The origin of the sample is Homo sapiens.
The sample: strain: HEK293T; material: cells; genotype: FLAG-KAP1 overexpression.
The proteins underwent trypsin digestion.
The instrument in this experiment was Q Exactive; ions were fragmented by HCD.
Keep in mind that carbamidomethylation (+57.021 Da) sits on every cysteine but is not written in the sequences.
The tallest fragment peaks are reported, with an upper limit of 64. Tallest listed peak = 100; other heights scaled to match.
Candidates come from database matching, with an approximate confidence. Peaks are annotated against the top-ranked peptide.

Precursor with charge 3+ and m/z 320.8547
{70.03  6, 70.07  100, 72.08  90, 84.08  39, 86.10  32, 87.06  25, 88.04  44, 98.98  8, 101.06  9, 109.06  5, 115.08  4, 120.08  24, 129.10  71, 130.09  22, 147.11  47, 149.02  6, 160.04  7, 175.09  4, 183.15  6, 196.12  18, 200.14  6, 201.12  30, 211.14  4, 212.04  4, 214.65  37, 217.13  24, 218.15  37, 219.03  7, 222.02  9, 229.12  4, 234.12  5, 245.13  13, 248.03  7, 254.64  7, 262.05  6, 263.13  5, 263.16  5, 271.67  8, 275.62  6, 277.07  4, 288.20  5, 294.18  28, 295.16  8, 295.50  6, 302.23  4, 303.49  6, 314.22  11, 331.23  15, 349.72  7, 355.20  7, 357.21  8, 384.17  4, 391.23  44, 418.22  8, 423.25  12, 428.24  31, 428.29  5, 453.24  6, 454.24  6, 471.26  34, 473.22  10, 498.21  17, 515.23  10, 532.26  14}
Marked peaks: y1 at 147.11, y2 at 294.18, y3 at 391.23, y3^2 at 196.12, b2 at 229.12, b3 at 357.21, b4 at 471.26, y1-H2O at 129.10, y1-NH3 at 130.09, b4-H2O at 453.24, a1 at 88.04, a2 at 201.12, PF-CO internal at 217.13, PF internal at 245.13, imm. P at 70.07, imm. V at 72.08, imm. K-NH3 at 84.08, imm. L/I at 86.10, imm. N at 87.06, imm. F at 120.08
Suggested sequence: DIKNVPFK
Chance of being right: 99%
Molecular formula: C45H73N11O12
Error: -1.8 ppm
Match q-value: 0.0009
Protein: Stress-70 protein, mitochondrial (HSPA9, P38646)
Location: 136-143
Observed mass: 959.542 Da